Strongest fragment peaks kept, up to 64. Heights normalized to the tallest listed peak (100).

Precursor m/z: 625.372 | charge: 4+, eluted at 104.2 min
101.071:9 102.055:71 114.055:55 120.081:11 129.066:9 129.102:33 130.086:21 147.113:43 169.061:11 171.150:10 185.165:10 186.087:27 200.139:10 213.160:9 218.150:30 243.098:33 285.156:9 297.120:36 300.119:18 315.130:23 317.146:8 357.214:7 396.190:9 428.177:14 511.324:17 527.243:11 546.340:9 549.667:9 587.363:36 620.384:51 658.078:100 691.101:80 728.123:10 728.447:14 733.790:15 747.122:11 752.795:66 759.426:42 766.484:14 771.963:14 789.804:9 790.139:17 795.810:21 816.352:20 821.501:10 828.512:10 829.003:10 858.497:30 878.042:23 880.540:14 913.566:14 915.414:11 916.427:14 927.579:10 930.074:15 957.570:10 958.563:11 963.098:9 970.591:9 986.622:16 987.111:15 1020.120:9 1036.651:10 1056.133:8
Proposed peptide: [Acetyl]-AEGQVLVLDGRGHLLGRLAAIVAK 0.90
Mods: acetylation on the N-terminus | Elemental formula: C111H192N34O31 | Share of listed intensity explained: 68% | From protein: Large ribosomal subunit protein uL13 (Rpl13a, P19253) | Location: 2-25 | Protein's organism: Mus musculus | Order not shown by the fragments: G10-V22
Fragment matches: {"y19+++": 658.078, "y20+++": 691.101, "E immonium": 102.055, "y22+++": 752.795, "b1": 114.055, "y18+++": 620.384, "y1": 147.113, "int. EGQ-H2O": 297.120, "y17+++": 587.363, "y1-H2O": 129.102, "b2": 243.098, "y2": 218.150, "int. GQ": 186.087, "int. EGQ": 315.130, "y1-NH3": 130.086, "y23+++": 795.810, "b3": 300.119, "y15+++": 511.324, "y19++": 986.622, "y21+++": 733.790, "y18++": 930.074, "y17++": 880.540, "y15++": 766.484, "b4": 428.177, "b5": 527.243, "y2-H2O": 200.139, "int. VL-CO": 185.165, "Q immonium": 101.071, "y16+++": 549.667, "int. GQV": 285.156, "int. VL": 213.160}

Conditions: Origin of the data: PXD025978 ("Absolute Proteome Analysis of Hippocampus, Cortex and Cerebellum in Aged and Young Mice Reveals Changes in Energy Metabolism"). The sample material stems from Mus musculus. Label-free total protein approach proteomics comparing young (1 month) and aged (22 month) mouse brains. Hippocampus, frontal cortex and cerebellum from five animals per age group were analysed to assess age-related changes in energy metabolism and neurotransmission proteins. Sample conditions: strain: C57BL/10J; extract: SDS lysate, MED FASP LysC and trypsin digest. Digestion of the proteins employed trypsin. The mass spectrometer used was Q Exactive HF, with HCD as the fragmentation method.